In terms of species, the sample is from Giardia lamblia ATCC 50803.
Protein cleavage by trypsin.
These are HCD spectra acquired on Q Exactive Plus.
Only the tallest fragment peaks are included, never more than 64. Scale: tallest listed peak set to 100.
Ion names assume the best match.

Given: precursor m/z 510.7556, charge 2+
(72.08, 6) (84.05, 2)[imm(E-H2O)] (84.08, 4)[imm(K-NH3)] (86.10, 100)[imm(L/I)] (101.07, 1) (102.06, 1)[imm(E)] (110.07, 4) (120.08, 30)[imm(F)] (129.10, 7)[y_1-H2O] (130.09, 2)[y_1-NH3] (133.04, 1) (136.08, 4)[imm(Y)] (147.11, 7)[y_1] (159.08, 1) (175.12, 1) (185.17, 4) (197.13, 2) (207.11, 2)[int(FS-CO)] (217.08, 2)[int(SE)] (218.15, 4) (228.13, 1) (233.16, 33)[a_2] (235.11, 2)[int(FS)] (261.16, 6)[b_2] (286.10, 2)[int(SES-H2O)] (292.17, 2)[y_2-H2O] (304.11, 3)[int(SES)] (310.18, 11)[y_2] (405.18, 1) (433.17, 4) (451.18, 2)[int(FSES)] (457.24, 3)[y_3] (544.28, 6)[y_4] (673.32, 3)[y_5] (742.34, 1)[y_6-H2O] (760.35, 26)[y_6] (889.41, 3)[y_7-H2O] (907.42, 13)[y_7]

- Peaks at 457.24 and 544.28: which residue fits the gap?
  It works out to 87.04, which fits serine (S) (residue mass 87.03).

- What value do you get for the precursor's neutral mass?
  Applying (m/z − 1.00728) × 2 yields 1019.497 Da.

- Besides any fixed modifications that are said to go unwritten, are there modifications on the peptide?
  Nope.

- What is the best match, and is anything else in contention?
  IFSESFYK
Confidence: almost certain

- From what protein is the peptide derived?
  Alcohol dehydrogenase 3 (GL50803_003593, E2RTP3, Giardia intestinalis), residues 400 to 407.

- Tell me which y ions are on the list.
  y1, y2, y3, y4, y5, y6 and y7.

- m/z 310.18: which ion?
  The ion observed at m/z 310.18 is y_2. It represents the last 2 residues (YK), charge 1+.